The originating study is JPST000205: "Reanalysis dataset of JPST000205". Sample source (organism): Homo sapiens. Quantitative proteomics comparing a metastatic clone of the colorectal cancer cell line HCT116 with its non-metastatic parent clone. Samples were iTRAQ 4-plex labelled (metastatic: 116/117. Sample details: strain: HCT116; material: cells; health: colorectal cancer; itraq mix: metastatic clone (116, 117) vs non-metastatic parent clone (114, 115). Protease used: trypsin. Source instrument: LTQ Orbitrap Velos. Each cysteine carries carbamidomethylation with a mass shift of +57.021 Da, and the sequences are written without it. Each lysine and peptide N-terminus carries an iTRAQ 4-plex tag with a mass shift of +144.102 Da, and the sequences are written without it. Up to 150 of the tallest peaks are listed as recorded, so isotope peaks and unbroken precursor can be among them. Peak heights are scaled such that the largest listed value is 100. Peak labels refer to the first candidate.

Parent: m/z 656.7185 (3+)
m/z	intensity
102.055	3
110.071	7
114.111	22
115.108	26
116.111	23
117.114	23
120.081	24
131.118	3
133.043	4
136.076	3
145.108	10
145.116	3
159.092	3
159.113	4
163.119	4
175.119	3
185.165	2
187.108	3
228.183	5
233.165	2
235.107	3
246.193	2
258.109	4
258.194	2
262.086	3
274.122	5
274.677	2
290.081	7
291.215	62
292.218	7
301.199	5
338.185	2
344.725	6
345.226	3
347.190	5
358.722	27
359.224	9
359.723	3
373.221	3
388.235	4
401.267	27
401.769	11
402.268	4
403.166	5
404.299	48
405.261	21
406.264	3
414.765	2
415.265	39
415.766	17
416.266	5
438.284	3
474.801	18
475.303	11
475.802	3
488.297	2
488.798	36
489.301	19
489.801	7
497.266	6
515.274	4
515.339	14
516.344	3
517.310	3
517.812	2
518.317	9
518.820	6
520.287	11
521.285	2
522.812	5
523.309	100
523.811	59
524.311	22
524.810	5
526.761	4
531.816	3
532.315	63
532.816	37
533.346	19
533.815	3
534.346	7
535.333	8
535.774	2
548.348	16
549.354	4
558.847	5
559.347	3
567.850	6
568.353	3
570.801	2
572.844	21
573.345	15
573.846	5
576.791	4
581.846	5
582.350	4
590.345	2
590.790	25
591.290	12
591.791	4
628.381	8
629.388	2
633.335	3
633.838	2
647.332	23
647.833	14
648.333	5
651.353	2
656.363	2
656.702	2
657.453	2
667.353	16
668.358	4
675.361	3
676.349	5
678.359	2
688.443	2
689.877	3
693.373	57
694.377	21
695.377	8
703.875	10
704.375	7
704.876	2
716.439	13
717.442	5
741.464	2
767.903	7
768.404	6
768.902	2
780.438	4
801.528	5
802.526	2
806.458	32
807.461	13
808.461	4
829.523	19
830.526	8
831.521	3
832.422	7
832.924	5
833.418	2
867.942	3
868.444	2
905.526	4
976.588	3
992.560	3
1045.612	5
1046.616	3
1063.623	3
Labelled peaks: 291.215 y(1) +K; 404.299 y(2) +I; 533.346 y(3) +E; 693.373 y(4) +C; 347.190 y(4)++; 806.458 y(5) +L; 905.526 y(6) +V; 992.560 y(7) +S; 548.348 b(2) +MK; 274.677 b(2)++; 716.439 b(4) +PA; 358.722 b(4)++; 829.523 b(5) +L; 415.265 b(5)++; 976.588 b(6) +F; 488.798 b(6)++; 1063.623 b(7) +S; 532.315 b(7)++; 581.846 b(8)++ +V; 515.339 y(3)-H2O; 675.361 y(4)-H2O; 676.349 y(4)-NH3; 338.185 y(4)-H2O++; 1045.612 b(7)-H2O; 523.309 b(7)-H2O++; 572.844 b(8)-H2O++; 688.443 a(4); 801.528 a(5); 159.113 internal SV-CO; 187.108 internal SV; 235.107 internal FS; 262.086 internal CE-CO; 274.122 internal LC; 290.081 internal CE; 403.166 internal LCE; 102.055 imm E; 120.081 imm F; 133.043 imm C(cam); 145.108 intact tag; 114.111 reporter ion; 115.108 reporter ion; 116.111 reporter ion; 117.114 reporter ion; 292.218 y(1) iso1; 359.224 b(4)++ iso1; 359.723 b(4)++ iso2; 415.766 b(5)++ iso1; 416.266 b(5)++ iso2; 489.301 b(6)++ iso1; 489.801 b(6)++ iso2; 516.344 y(3)-H2O iso1; 523.811 b(7)-H2O++ iso1; 524.311 b(7)-H2O++ iso2; 524.810 b(7)-H2O++ iso3; 532.816 b(7)++ iso1; 534.346 y(3) iso1; 549.354 b(2) iso1; 573.345 b(8)-H2O++ iso1; 573.846 b(8)-H2O++ iso2; 582.350 b(8)++ iso1; 694.377 y(4) iso1; 695.377 y(4) iso2; 717.442 b(4) iso1; 802.526 a(5) iso1; 807.461 y(5) iso1; 808.461 y(5) iso2; 830.526 b(5) iso1; 831.521 b(5) iso2; 1046.616 b(7)-H2O iso1
Best hit: MKPALFSVLCEIK, 99%
Elemental formula: C82[13C]9H154N19[15N]3O21S2 | Monoisotopic mass: 1967.1313 Da | Bonds covered: 10 of 12 | Neutral mass: 1967.134 Da | Order taken from the database: M1-K2, P3-A4